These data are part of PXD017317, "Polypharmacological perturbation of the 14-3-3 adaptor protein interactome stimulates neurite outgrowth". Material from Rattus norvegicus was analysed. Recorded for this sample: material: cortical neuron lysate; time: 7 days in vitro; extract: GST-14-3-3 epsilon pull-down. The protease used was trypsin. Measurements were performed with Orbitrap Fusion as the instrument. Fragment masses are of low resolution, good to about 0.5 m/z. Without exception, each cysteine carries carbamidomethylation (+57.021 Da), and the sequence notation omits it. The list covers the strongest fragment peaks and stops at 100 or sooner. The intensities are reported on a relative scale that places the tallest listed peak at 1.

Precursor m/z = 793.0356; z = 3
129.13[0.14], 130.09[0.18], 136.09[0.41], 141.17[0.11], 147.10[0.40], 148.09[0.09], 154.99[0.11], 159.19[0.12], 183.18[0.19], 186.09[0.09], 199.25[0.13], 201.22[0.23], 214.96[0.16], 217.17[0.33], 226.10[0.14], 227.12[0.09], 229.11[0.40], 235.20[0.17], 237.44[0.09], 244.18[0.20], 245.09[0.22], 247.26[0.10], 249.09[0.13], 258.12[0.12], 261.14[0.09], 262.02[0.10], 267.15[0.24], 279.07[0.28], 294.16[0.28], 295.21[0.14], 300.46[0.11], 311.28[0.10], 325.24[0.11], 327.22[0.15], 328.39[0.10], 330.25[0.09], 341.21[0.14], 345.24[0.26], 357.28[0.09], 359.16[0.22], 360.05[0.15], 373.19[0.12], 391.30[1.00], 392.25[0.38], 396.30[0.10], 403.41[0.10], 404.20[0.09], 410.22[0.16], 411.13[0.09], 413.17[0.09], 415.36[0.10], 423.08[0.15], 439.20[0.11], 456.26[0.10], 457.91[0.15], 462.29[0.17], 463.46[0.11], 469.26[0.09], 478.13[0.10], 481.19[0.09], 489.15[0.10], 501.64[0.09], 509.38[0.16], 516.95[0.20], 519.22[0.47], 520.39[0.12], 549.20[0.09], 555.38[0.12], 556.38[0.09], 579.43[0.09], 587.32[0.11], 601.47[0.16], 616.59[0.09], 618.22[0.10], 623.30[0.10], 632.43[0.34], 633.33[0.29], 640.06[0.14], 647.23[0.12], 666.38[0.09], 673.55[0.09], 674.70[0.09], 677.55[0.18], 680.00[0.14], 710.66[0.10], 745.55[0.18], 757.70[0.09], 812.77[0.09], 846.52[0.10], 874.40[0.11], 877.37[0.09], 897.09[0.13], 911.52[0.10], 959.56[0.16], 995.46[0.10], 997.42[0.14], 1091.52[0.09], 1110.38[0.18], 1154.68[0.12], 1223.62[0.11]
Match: IDMYADGTQDLMMM[Oxidation]IIGAPFK (about even, 60%) or IDMYADGTQDLMM[Oxidation]MIIGAPFK (less likely, 25%) or IDMYADGTQDLM[Oxidation]MMIIGAPFK (less likely, 10%)
Too few site-determining ions to place the modification firmly.
Peak annotations for the first candidate:
391.30: y3
519.22: y5
136.09: imm. Y
229.11: b2
147.10: y1
392.25: y3+i
632.43: y6
294.16: y2
1110.38: b10
745.55: y7
462.29: y4
129.13: y1-H2O
1154.68: y10
373.19: y3-H2O or y7^2
520.39: y5+i
1223.62: b11
995.46: b9